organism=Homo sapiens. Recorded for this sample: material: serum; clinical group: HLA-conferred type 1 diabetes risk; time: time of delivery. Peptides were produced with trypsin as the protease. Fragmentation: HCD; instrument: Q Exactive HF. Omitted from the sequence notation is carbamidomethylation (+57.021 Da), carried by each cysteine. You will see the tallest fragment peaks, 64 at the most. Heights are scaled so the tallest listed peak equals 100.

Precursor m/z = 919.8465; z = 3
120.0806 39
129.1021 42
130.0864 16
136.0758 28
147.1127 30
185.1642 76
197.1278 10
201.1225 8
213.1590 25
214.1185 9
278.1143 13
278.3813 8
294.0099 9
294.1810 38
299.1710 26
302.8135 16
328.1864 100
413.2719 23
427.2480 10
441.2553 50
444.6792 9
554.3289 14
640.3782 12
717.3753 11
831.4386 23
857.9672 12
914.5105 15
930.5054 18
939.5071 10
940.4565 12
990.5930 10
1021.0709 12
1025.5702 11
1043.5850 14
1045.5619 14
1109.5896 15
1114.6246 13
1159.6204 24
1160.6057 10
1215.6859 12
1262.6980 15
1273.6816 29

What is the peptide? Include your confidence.
1. IVDLVKELDRDTVFALVNYIFFK	almost certain, 99%

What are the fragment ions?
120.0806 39 imm(F)
129.1021 42 y(1)-H2O
130.0864 16 y(1)-NH3
136.0758 28 imm(Y)
147.1127 30 y(1)
185.1642 76 a(2)
197.1278 10 unknown
201.1225 8 int TV
213.1590 25 b(2)
214.1185 9 int VN
278.1143 13 int NY
278.3813 8 unknown
294.0099 9 unknown
294.1810 38 y(2)
299.1710 26 unknown
302.8135 16 unknown
328.1864 100 b(3)
413.2719 23 unknown
427.2480 10 unknown
441.2553 50 y(3)
444.6792 9 unknown
554.3289 14 y(4)
640.3782 12 unknown
717.3753 11 unknown
831.4386 23 y(6)
857.9672 12 b(15)(2+)
914.5105 15 b(16)(2+)
930.5054 18 y(7)
939.5071 10 unknown
940.4565 12 unknown
990.5930 10 unknown
1021.0709 12 b(18)(2+)
1025.5702 11 b(9)
1043.5850 14 y(8)
1045.5619 14 y(17)(2+)
1109.5896 15 y(18)(2+)
1114.6246 13 y(9)
1159.6204 24 unknown
1160.6057 10 unknown
1215.6859 12 y(20)(2+)
1262.6980 15 unknown
1273.6816 29 unknown

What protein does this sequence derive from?
Alpha-1-antitrypsin (SERPINA1, P01009), residues 193 to 215.